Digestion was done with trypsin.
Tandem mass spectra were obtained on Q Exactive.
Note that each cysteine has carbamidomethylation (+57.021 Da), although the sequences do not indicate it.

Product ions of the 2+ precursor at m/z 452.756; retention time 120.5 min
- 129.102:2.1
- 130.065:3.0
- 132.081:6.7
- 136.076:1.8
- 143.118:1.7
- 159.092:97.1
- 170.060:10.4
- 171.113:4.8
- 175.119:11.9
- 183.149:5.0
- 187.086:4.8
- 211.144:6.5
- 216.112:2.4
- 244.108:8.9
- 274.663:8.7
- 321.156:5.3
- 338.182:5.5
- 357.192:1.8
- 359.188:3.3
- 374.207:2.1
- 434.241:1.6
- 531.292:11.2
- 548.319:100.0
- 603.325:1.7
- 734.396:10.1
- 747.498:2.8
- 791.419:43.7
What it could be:
  IGWPLYR, probability 0.99
Formula: C45H65N11O9 | Monoisotopic mass: 903.4967 Da | Cleavages seen: 5 of 6 | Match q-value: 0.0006 | Measured neutral mass: 903.497 Da
Peak annotations:
- 129.102:2.1 <?>
- 130.065:3.0 <?>
- 132.081:6.7 <?>
- 136.076:1.8 <imm(Y)>
- 143.118:1.7 <a2>
- 159.092:97.1 <imm(W)>
- 170.060:10.4 <?>
- 171.113:4.8 <b2>
- 175.119:11.9 <y1>
- 183.149:5.0 <int(PL-CO)>
- 187.086:4.8 <?>
- 211.144:6.5 <int(PL)>
- 216.112:2.4 <int(GW-CO)>
- 244.108:8.9 <int(GW)>
- 274.663:8.7 <y4 2+>
- 321.156:5.3 <y2-NH3>
- 338.182:5.5 <y2>
- 357.192:1.8 <b3>
- 359.188:3.3 <y5-NH3 2+>
- 374.207:2.1 <int(PLY)>
- 434.241:1.6 <y3-NH3>
- 531.292:11.2 <y4-NH3>
- 548.319:100.0 <y4>
- 603.325:1.7 <?>
- 734.396:10.1 <y5>
- 747.498:2.8 <?>
- 791.419:43.7 <y6>